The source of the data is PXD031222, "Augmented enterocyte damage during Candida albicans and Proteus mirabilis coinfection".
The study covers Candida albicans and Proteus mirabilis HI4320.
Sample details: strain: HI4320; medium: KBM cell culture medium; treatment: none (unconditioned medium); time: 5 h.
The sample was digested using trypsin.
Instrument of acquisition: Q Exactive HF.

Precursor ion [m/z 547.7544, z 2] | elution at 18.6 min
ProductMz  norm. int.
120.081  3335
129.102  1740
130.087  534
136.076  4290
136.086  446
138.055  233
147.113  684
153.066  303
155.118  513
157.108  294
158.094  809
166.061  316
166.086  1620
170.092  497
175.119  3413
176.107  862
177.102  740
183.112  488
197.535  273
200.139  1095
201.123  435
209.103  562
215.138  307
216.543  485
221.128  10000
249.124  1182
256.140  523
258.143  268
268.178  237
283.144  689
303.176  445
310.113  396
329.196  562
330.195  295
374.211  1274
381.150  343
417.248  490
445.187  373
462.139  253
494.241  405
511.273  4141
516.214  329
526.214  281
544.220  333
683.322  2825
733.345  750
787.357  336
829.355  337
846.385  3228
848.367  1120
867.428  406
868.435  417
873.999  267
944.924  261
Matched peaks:
120.081  imm. F
136.076  imm. Y
157.108  y1-18
158.094  y1-17
175.119  y1
209.103  internal HA
221.128  a2
249.124  b2
256.140  y4^2
303.176  y2
310.113  internal GDH
374.211  y3
381.150  internal GDHA
494.241  y4-17
511.273  y4
683.322  y6
829.355  y7-17
846.385  y7
Rank 1: TFYGDHAQR 99%
Chemical formula: C48H67N15O15
Backbone bonds with an ion: 6 of 8
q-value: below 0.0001
Protein: Formate dehydrogenase-O, major subunit (fdoG, B4F0S4)
Location: 510-518
Order not shown by the fragments: T1-F2, G4-D5